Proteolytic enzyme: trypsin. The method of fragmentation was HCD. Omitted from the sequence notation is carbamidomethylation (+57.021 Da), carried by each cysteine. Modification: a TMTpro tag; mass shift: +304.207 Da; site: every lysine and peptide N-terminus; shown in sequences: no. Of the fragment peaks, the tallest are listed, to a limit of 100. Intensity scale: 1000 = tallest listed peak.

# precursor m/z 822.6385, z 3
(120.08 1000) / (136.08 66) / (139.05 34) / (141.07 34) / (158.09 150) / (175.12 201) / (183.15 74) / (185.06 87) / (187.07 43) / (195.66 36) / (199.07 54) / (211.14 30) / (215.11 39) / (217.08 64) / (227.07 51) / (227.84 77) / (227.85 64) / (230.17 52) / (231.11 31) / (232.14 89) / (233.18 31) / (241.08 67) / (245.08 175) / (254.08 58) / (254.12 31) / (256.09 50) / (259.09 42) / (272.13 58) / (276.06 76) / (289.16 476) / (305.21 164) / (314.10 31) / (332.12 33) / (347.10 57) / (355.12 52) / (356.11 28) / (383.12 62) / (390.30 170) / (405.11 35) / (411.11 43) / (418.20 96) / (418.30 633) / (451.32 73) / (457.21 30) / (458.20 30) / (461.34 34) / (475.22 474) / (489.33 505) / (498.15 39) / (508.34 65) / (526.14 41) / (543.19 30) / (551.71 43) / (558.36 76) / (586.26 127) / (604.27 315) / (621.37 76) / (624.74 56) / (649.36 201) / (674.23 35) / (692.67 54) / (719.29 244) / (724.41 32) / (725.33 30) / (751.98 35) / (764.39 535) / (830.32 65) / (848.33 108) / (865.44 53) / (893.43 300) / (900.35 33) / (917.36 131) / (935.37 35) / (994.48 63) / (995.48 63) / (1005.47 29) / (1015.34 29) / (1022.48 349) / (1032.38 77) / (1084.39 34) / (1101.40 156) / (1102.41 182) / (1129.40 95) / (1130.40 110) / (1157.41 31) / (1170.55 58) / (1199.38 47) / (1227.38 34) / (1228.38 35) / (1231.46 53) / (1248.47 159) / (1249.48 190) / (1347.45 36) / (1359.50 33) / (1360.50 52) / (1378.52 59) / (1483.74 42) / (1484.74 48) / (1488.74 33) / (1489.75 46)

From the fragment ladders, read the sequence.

The neutral mass is 2464.894 Da for the 3+ precursor at m/z 822.6385.

From a start of water plus a proton (19.018), the y ions read from the C-terminal end:
y1 175.12: +156.10 = R
y2 232.14: +57.02 = G
y3 289.16: +57.02 = G
y4 418.20: +129.04 = E
y5 475.22: +57.02 = G
y6 604.27: +129.05 = E
y7 719.29: +115.02 = D
y8 848.33: +129.04 = E
y9 1015.34: +167.01 = S(+79.97)
Remainder from the last y ion to MH+: 1450.56 = unidentified residues

Start at 1.007 (a proton) and follow the b series from the N-terminus:
b1 418.30: +417.29 = L/I with the terminal +304.21
b2 489.33: +71.03 = A
b3 649.36: +160.03 = C(+57.02)
b4 764.39: +115.03 = D
b5 893.43: +129.04 = E
b6 1022.48: +129.05 = E

From b 1022.48, y 1015.34 and the neutral mass: 429.09 = unidentified residues

What the steps support is LACDEE<gap 429.09>S[Phospho]EDEGEGGR; they leave the rest open. Mass does not tell L from I, so L stands for either.

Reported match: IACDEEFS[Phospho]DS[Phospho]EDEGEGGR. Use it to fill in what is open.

429.09: FS[Phospho]D, 429.094 by calculation
Whole peptide: calculated 2464.894 Da, measured 2464.894.

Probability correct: 0.99
Ion assignments:
120.08 → imm F
158.09 → y1-17
175.12 → y1
187.07 → int(EG)
215.11 → y2-17
217.08 → int(DE-28)
227.07 → int(DE-18)
232.14 → y2
241.08 → int(EE-18)
245.08 → int(DE)
259.09 → int(EE)
272.13 → y3-17
276.06 → int(CD)
289.16 → y3
305.21 → whole tag
347.10 → int(ACD)
390.30 → a1
405.11 → int(CDE)
418.20 → y4
418.30 → b1
457.21 → y5-18
458.20 → y5-17
461.34 → a2
475.22 → y5
489.33 → b2
586.26 → y6-18
604.27 → y6
621.37 → a3
649.36 → b3
719.29 → y7
764.39 → b4
830.32 → y8-18
848.33 → y8
865.44 → a5
893.43 → b5
917.36 → y9-98
994.48 → a6
995.48 → a6 isotope
1015.34 → y9
1022.48 → b6
1032.38 → y10-98
1199.38 → y11-98